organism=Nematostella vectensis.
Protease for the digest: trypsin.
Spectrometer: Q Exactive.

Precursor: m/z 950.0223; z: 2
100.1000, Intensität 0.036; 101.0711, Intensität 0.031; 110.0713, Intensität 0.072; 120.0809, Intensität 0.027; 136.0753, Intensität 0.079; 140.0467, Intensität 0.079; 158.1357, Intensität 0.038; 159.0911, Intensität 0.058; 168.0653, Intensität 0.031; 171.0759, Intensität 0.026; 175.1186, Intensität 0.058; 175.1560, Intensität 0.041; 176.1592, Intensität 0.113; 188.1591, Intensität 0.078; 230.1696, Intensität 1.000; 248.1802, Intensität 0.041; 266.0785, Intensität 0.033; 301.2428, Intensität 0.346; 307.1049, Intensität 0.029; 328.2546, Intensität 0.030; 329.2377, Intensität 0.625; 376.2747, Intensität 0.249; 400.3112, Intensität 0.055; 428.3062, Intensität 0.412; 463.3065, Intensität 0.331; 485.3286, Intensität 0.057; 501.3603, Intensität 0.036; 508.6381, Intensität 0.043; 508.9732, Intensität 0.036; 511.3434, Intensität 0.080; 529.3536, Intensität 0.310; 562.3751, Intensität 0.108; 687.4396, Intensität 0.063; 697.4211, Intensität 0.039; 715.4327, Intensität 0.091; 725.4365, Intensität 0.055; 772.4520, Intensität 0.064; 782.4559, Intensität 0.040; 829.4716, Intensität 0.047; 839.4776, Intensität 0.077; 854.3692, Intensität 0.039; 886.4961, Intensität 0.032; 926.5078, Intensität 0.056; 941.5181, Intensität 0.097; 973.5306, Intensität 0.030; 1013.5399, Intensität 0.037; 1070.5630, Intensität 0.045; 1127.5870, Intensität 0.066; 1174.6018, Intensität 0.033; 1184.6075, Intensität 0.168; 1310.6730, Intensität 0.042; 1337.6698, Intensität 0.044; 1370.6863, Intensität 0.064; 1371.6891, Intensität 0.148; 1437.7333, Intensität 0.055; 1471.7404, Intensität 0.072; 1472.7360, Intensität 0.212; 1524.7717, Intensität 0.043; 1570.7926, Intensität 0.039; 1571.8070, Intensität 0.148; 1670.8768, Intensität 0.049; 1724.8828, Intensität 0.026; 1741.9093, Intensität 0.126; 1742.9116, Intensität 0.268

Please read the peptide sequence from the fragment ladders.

Taking the precursor at m/z 950.0223 with its charge of 2+, we get a neutral mass of 1898.030 Da.

y ladder, read from the C-terminal end, beginning with water plus a proton (19.018):
y1 376.2747: +357.2569 = K(+229.16)
y2 463.3065: +87.0318 = S
y3 562.3751: +99.0686 = V
y4 725.4365: +163.0614 = Y
y5 782.4559: +57.0194 = G
y6 839.4776: +57.0217 = G
y7 926.5078: +87.0302 = S
y8 1013.5399: +87.0321 = S
y9 1070.5630: +57.0231 = G
y10 1127.5870: +57.0240 = G
y11 1184.6075: +57.0205 = G
y12 1370.6863: +186.0788 = W
y13 1471.7404: +101.0541 = T
y14 1570.7926: +99.0522 = V
Remainder from the last y ion to MH+: 328.24 = V with the terminal +229.16

b series, reading in from the N-terminus, initial value a proton (1.007):
b1 329.2377: +328.2304 = V with the terminal +229.16
b2 428.3062: +99.0685 = V
b3 529.3536: +101.0474 = T
b4 715.4327: +186.0791 = W
b5 772.4520: +57.0193 = G
b6 829.4716: +57.0196 = G
b7 886.4961: +57.0245 = G
b8 973.5306: +87.0345 = S
b 1174.6018: +201.0712 = a gap consistent with N + S
b 1337.6698: +163.0680 = Y
Whole peptide (MH+, less water) minus the last b ion: 543.36 = a gap consistent with K(+229.16) + W

For the matched peptide, [TMT6plex]-VVTWGGGSSGGYVSK[TMT6plex], the calculated mass is 1898.030 Da.

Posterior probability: 99%
Identified fragments:
* 376.2747 = y1
* 463.3065 = y2
* 562.3751 = y3
* 725.4365 = y4
* 782.4559 = y5
* 839.4776 = y6
* 926.5078 = y7
* 1013.5399 = y8
* 1070.5630 = y9
* 1127.5870 = y10
* 1184.6075 = y11
* 1370.6863 = y12
* 1471.7404 = y13
* 1570.7926 = y14
* 329.2377 = b1
* 428.3062 = b2
* 529.3536 = b3
* 715.4327 = b4
* 772.4520 = b5
* 829.4716 = b6
* 886.4961 = b7
* 973.5306 = b8
* 1174.6018 = b11
* 1337.6698 = b12
* 511.3434 = b3-H2O
* 697.4211 = b4-H2O
* 301.2428 = a1
* 400.3112 = a2
* 501.3603 = a3
* 687.4396 = a4
* 136.0753 = imm. Y
* 159.0911 = imm. W
* 230.1696 = cleaved tag